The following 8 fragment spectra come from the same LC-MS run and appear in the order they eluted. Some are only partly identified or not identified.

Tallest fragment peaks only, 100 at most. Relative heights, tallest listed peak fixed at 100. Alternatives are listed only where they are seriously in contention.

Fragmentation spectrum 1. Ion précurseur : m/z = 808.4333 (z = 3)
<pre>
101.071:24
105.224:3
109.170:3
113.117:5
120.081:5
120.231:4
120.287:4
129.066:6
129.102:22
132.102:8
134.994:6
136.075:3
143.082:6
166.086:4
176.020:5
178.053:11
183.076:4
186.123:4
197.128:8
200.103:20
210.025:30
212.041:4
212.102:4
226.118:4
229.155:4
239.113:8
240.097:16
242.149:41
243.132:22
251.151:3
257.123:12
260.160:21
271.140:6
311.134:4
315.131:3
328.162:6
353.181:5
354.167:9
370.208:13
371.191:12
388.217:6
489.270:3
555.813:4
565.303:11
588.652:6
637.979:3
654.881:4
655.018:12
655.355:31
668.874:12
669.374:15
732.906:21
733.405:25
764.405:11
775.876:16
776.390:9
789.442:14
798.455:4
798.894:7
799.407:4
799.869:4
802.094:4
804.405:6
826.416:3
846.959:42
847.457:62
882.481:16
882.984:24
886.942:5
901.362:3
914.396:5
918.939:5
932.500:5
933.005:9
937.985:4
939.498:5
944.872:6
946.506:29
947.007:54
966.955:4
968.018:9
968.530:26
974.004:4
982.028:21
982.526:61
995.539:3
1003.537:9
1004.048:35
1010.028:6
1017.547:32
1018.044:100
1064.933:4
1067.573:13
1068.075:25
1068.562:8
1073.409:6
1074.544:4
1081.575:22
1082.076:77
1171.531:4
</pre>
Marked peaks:
m/z 132.10: y1 +L
m/z 260.16: y2 +Q
m/z 388.22: y3 +Q
m/z 799.41: y14²⁺
m/z 186.12: b3²⁺ +RIT
m/z 668.87: b11²⁺
m/z 732.91: b12²⁺ +Q
m/z 789.44: b13²⁺ +L
m/z 846.96: b14²⁺ +D
m/z 882.48: b15²⁺ +A
m/z 947.01: b16²⁺ +Q(deam)
m/z 982.53: b17²⁺ +A
m/z 1018.04: b18²⁺ +A
m/z 1082.08: b19²⁺ +Q
m/z 242.15: y2-H2O
m/z 243.13: y2-NH3
m/z 370.21: y3-H2O
m/z 371.19: y3-NH3
m/z 937.99: b16-H2O²⁺
m/z 974.00: b17-NH3²⁺
m/z 802.09: precursor-H2O³⁺
m/z 271.14: int(AAQ)
m/z 328.16: int(AQQ)
m/z 101.07: Imm-Q
m/z 669.37: b11²⁺ 13C
m/z 733.41: b12²⁺ 13C
m/z 847.46: b14²⁺ 13C
m/z 882.98: b15²⁺ 13C
Leading candidate: RITPTQQQRQVQLDAQ(deam)AAQQL with an M+1 precursor (confidence 45%) or RITPTQQQRQVQLDAQAAQQL with an M+2 precursor (confidence 40%)

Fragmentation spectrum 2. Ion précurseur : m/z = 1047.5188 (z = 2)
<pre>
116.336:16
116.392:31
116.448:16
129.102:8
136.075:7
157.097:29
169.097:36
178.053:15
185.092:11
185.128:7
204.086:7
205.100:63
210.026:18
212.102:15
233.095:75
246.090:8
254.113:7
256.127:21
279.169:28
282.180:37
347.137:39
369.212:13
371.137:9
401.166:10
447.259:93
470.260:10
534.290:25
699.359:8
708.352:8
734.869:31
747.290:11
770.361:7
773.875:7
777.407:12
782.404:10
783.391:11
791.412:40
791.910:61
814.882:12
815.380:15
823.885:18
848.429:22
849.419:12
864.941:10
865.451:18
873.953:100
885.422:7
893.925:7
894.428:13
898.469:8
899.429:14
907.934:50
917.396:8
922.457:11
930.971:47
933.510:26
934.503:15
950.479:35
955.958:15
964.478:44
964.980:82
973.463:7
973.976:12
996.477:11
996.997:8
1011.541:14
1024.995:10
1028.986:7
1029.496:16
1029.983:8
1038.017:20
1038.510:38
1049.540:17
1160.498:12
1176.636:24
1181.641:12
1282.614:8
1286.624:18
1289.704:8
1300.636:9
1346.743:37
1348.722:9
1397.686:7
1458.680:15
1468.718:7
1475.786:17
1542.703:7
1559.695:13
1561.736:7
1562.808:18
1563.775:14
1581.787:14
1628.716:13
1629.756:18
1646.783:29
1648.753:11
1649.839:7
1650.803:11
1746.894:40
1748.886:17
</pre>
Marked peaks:
m/z 279.17: y2 +LF
m/z 447.26: y4 +PA
m/z 534.29: y5 +S
m/z 777.41: y8 +AAT
m/z 933.51: y9 +R
m/z 1176.64: y11 +KD
m/z 1289.70: y12 +L
m/z 1346.74: y13 +G
m/z 1475.79: y14 +E
m/z 1562.81: y15 +S
m/z 1649.84: y16 +S
m/z 1746.89: y17 +P
m/z 873.95: y17²⁺
m/z 930.97: y18²⁺ +N
m/z 996.48: y19²⁺ +M
m/z 233.10: b2 +TM
m/z 347.14: b3 +N
m/z 747.29: b7
m/z 917.40: b9 +GL
m/z 1458.68: b14
m/z 1646.78: b16 +TS
m/z 823.89: b16²⁺
m/z 907.93: b18²⁺ +PA
m/z 964.48: b19²⁺ +L
m/z 864.94: y17-H2O²⁺
m/z 865.45: y17-NH3²⁺
m/z 922.46: y18-NH3²⁺
m/z 1542.70: b15-NH3
m/z 1629.76: b16-NH3
m/z 814.88: b16-H2O²⁺
m/z 815.38: b16-NH3²⁺
m/z 899.43: b18-NH3²⁺
m/z 955.96: b19-NH3²⁺
m/z 205.10: a2
m/z 1038.02: precursor-H2O²⁺
m/z 1038.51: precursor-NH3²⁺
m/z 157.10: int(PS-CO)
m/z 169.10: int(PA)
m/z 185.09: int(PS)
m/z 185.13: int(AL)
m/z 212.10: int(NP)
m/z 246.09: int(MN)
m/z 256.13: int(SPA)
m/z 282.18: int(PAL)
m/z 369.21: int(SPAL)
m/z 401.17: int(PSSE)
m/z 964.98: b19²⁺ 13C
Leading candidate: TMNPSSEGLKDRAATSPALF with an M+1 precursor (confidence 99%)
Cleavages seen: 16 of 19 | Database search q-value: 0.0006

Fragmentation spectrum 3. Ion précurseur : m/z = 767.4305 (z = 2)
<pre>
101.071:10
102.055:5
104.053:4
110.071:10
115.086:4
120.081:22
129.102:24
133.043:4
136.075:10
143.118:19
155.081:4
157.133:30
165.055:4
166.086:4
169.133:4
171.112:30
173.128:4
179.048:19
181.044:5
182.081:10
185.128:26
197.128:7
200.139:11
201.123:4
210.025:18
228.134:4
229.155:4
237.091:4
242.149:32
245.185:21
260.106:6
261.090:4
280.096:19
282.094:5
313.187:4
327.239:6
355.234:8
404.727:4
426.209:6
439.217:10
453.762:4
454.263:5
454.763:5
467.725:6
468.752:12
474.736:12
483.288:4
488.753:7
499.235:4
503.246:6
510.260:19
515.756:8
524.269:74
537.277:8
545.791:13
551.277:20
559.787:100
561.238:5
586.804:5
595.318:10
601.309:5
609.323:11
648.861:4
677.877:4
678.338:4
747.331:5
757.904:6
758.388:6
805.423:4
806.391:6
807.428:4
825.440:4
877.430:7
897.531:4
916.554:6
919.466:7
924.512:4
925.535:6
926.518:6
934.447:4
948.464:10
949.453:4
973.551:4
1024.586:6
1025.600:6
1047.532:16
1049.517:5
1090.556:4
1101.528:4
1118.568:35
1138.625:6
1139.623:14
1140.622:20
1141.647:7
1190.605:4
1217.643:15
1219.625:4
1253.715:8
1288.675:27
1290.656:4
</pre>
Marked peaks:
m/z 245.19: y2 +IL
m/z 171.11: b2 +AV
m/z 242.15: b3 +A
m/z 355.23: b4 +L
m/z 483.29: b5 +Q
m/z 805.42: b8 +QGH
m/z 919.47: b9 +N
m/z 1047.53: b10 +Q
m/z 524.27: b10²⁺
m/z 1118.57: b11 +A
m/z 559.79: b11²⁺
m/z 1217.64: b12 +V
m/z 609.32: b12²⁺
m/z 1288.68: b13 +A
m/z 515.76: b10-NH3²⁺
m/z 551.28: b11-NH3²⁺
m/z 143.12: a2
m/z 327.24: a4
m/z 157.13: int(AL-CO)
m/z 185.13: int(AL)
m/z 313.19: int(ALQ)
m/z 101.07: Imm-Q
m/z 110.07: Imm-H
Leading candidate: AVALQQGHNQAVAIL with an M+1 precursor (confidence 99%)
Cleavages seen: 10 of 14 | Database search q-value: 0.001

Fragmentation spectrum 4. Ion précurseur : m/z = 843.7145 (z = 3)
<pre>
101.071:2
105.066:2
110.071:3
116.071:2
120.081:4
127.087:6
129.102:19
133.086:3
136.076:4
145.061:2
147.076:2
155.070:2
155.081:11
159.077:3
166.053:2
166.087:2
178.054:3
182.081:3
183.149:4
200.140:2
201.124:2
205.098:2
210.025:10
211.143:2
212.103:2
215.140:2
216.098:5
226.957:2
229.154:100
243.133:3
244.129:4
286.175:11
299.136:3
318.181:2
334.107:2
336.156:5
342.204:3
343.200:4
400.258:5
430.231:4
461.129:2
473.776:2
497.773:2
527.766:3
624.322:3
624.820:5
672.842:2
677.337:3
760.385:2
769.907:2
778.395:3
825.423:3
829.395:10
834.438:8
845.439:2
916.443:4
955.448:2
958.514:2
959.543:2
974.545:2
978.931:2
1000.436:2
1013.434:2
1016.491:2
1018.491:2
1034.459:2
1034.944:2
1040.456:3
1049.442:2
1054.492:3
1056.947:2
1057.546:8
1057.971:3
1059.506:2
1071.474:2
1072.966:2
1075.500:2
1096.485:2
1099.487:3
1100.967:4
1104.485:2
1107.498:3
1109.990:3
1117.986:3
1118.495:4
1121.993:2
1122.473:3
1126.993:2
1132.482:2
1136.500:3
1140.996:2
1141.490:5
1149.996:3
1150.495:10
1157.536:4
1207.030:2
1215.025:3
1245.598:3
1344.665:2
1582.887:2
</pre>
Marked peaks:
m/z 229.15: y2 +PL
m/z 286.18: y3 +G
m/z 343.20: y4 +G
m/z 430.23: y5 +S
m/z 1121.99: y24²⁺
m/z 159.08: b2 +GT
m/z 400.26: b4 +KI
m/z 974.55: b9
m/z 760.39: b16²⁺
m/z 1122.47: b24²⁺
m/z 211.14: y2-H2O
m/z 1056.95: y23-NH3²⁺
m/z 955.45: b20-H2O²⁺
m/z 212.10: int(GGP)
m/z 216.10: int(GAS)
m/z 244.13: int(SGV)
m/z 299.14: int(SGGP)
m/z 334.11: int(DAM(ox))
Leading candidate: GTKIKDAM(ox)ICAGASGVSSCMGDSGGPL (confidence 90%)
Cleavages seen: 9 of 26

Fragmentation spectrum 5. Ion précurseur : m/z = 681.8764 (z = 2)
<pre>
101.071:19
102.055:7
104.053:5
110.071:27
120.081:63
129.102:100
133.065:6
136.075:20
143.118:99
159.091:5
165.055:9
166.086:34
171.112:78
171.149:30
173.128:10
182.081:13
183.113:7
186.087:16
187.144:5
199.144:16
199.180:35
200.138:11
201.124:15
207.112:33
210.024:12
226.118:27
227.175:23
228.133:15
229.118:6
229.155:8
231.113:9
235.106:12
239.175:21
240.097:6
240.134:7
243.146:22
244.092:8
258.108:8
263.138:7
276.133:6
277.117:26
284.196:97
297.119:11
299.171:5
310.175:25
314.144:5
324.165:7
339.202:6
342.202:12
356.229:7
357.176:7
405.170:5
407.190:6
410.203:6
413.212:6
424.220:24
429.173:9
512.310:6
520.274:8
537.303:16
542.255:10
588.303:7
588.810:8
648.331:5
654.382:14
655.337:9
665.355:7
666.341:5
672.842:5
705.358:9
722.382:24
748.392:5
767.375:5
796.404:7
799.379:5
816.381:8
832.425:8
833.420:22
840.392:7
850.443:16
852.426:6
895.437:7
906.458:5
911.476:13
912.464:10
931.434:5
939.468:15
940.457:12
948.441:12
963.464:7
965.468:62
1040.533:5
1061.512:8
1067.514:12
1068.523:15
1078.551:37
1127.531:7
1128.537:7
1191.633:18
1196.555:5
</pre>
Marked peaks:
m/z 182.08: y1 +Y
m/z 310.18: y2 +K
m/z 424.22: y3 +N
m/z 537.30: y4 +L
m/z 665.36: y5 +Q
m/z 722.38: y6 +G
m/z 850.44: y7 +Q
m/z 965.47: y8 +D
m/z 1078.55: y9 +L
m/z 1191.63: y10 +L
m/z 171.11: b2 +GI
m/z 284.20: b3 +L
m/z 512.31: b5 +LD
m/z 407.19: y3-NH3
m/z 520.27: y4-NH3
m/z 648.33: y5-NH3
m/z 705.36: y6-NH3
m/z 833.42: y7-NH3
m/z 948.44: y8-NH3
m/z 143.12: a2
m/z 299.17: int(GQL)
m/z 314.14: int(QGQ)
m/z 342.20: int(LLD)
m/z 356.23: int(LNK)
m/z 357.18: int(LDQ)
m/z 413.21: int(GQLN)
m/z 429.17: int(DQGQ)
m/z 101.07: Imm-Q
m/z 136.08: Imm-Y
Leading candidate: GILLDQGQLNKY with an M+1 precursor (confidence 99%)
Cleavages seen: 10 of 11 | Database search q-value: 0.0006

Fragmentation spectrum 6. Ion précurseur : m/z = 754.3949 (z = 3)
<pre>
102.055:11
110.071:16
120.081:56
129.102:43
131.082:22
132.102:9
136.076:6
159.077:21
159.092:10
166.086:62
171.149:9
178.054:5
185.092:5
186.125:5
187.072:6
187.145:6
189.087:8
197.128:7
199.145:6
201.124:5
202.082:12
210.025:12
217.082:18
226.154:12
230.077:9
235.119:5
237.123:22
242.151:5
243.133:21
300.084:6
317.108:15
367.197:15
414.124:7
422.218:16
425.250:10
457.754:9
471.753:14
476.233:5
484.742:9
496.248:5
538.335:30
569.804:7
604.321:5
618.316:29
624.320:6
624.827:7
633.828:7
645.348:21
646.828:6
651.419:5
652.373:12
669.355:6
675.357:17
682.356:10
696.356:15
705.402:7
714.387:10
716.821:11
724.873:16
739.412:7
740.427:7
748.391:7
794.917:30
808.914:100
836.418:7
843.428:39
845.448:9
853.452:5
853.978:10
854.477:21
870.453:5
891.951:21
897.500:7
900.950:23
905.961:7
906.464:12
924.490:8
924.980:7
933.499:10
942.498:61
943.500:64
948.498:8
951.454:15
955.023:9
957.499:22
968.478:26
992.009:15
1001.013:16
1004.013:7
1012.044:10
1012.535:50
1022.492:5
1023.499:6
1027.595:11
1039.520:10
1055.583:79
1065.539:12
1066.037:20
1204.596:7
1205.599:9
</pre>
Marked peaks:
m/z 132.10: y1 +L
m/z 645.35: y6
m/z 870.45: y9 +GPA
m/z 618.32: b13²⁺
m/z 646.83: b14²⁺ +G
m/z 696.36: b15²⁺ +V
m/z 724.87: b16²⁺ +G
m/z 808.91: b18²⁺ +PA
m/z 900.95: b20²⁺ +PS
m/z 957.50: b21²⁺ +L
m/z 1001.01: b22²⁺ +S
m/z 1065.54: b23²⁺ +E
m/z 243.13: y2-H2O
m/z 891.95: b20-H2O²⁺
m/z 948.50: b21-H2O²⁺
m/z 992.01: b22-H2O²⁺
m/z 748.39: precursor-H2O³⁺
m/z 102.06: Imm-E
m/z 1066.04: b23²⁺ 13C
Leading candidate: GRGPQGGPGLSRN(deam)GVGPAPSLSEL (confidence 75%) or other (confidence 25%)

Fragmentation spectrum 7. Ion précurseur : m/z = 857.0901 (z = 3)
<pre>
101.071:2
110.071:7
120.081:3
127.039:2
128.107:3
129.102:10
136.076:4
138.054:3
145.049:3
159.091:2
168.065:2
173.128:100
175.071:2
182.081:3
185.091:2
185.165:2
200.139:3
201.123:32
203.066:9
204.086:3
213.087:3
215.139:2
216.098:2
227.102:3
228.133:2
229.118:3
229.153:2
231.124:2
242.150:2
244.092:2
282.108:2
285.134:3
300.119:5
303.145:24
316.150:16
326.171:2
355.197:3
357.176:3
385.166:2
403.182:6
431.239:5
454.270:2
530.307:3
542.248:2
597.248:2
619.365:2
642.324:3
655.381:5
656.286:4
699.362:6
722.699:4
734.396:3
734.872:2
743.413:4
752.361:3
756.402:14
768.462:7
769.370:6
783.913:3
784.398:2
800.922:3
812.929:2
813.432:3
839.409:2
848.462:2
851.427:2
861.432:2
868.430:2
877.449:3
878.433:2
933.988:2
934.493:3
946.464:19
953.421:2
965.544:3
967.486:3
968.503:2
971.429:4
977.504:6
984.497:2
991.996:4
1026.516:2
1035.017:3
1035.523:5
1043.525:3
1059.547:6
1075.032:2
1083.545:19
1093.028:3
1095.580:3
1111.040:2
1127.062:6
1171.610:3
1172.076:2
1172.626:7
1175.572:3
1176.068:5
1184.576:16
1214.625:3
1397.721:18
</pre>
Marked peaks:
m/z 303.15: y2 +HF
m/z 431.24: y3 +K
m/z 530.31: y4 +V
m/z 756.40: y6 +PE
m/z 1043.53: y8 +WT
m/z 1397.72: y11 +PEK
m/z 699.36: y11²⁺
m/z 812.93: y13²⁺ +NI
m/z 877.45: y14²⁺ +E
m/z 933.99: y15²⁺ +L
m/z 977.50: y16²⁺ +S
m/z 1035.02: y17²⁺ +D
m/z 1083.55: y18²⁺ +P
m/z 1127.06: y19²⁺ +S
m/z 1184.58: y20²⁺ +D
m/z 201.12: b2 +SI
m/z 316.15: b3 +D
m/z 403.18: b4 +S
m/z 285.13: y2-H2O
m/z 642.32: y5-NH3
m/z 968.50: y16-H2O²⁺
m/z 1075.03: y18-NH3²⁺
m/z 1175.57: y20-H2O²⁺
m/z 1176.07: y20-NH3²⁺
m/z 385.17: b4-H2O
m/z 597.25: b6-H2O
m/z 946.46: b17-H2O²⁺
m/z 173.13: a2
m/z 175.07: int(DS-CO)
m/z 185.09: int(SP)
m/z 200.14: int(NI-CO)
m/z 203.07: int(DS)
m/z 213.09: int(PD)
m/z 216.10: int(EN-CO)
m/z 227.10: int(PE)
m/z 228.13: int(NI)
m/z 229.12: int(ID)
m/z 244.09: int(EN)
m/z 282.11: int(DSP-H2O)
m/z 300.12: int(DSP)
m/z 326.17: int(PEV)
m/z 355.20: int(PEK)
m/z 357.18: int(LEN)
m/z 542.25: int(PDSLE)
m/z 656.29: int(PDSLEN)
m/z 110.07: Imm-H
m/z 120.08: Imm-F
m/z 159.09: Imm-W
m/z 813.43: y13²⁺ 13C
m/z 934.49: y15²⁺ 13C
m/z 1035.52: y17²⁺ 13C
Leading candidate: SIDSPDSLENIPEKWTPEVKHF with an M+1 precursor (confidence 99%)
Cleavages seen: 14 of 21 | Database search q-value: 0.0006

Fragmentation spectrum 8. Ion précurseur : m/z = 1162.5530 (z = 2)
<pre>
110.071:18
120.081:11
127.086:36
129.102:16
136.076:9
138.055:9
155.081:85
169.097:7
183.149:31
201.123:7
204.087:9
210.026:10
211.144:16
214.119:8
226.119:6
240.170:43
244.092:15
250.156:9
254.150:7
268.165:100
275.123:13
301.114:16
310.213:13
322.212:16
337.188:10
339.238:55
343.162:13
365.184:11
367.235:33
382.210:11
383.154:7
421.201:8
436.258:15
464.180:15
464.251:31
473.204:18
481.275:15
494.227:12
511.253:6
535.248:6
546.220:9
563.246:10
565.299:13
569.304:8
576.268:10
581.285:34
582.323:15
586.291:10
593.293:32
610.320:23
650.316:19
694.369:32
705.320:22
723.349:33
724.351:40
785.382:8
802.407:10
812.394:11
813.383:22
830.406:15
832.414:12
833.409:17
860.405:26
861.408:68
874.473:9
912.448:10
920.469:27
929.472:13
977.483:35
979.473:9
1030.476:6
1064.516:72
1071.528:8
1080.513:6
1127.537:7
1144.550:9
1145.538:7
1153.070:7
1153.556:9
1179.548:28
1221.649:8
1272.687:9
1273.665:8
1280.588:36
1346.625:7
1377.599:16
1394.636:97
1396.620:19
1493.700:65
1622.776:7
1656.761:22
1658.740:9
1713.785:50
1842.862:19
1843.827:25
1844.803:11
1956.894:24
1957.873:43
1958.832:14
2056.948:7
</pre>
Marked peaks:
m/z 581.29: y4
m/z 694.37: y5 +L
m/z 920.47: y7 +PE
m/z 977.48: y8 +G
m/z 1064.52: y9 +S
m/z 1179.55: y10 +D
m/z 1280.59: y11 +T
m/z 1394.64: y12 +N
m/z 1493.70: y13 +V
m/z 1656.76: y14 +Y
m/z 1713.79: y15 +G
m/z 1956.89: y17 +NE
m/z 155.08: b2 +GP
m/z 268.17: b3 +I
m/z 367.24: b4 +V
m/z 481.28: b5 +N
m/z 610.32: b6 +E
m/z 830.41: b8 +GY
m/z 929.47: b9 +V
m/z 1144.55: b11 +NT
m/z 1346.63: b13 +DS
m/z 1377.60: y12-NH3
m/z 250.16: b3-H2O
m/z 464.25: b5-NH3
m/z 593.29: b6-NH3
m/z 650.32: b7-NH3
m/z 812.39: b8-H2O
m/z 813.38: b8-NH3
m/z 912.45: b9-NH3
m/z 1127.54: b11-NH3
m/z 127.09: a2
m/z 240.17: a3
m/z 339.24: a4
m/z 582.32: a6
m/z 802.41: a8
m/z 1153.56: precursor-NH3²⁺
m/z 183.15: int(PI-CO)
m/z 211.14: int(PI)
m/z 214.12: int(VN)
m/z 244.09: int(NE)
m/z 301.11: int(NEG)
m/z 310.21: int(PIV)
m/z 343.16: int(VNE)
m/z 464.18: int(NEGY)
m/z 120.08: Imm-F
m/z 136.08: Imm-Y
Leading candidate: GPIVNEGYVNTDSGPELRC(cam)VF with an M+1 precursor (confidence 99%)
Cleavages seen: 15 of 20 | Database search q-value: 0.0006

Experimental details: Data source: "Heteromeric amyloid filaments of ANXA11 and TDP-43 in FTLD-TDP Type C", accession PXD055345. The analysed material came from Homo sapiens. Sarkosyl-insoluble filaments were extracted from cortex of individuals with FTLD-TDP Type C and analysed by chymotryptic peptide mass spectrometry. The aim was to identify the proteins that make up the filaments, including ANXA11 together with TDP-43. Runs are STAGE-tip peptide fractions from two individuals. Sample conditions: material: prefrontal cortex, sarkosyl-insoluble filament extract; clinical group: FTLD-TDP type C; extract: sarkosyl-insoluble, chymotrypsin digest; fraction: 4. Peptides were produced with chymotrypsin as the protease. Tandem mass spectra were obtained on Q Exactive Plus by means of HCD fragmentation.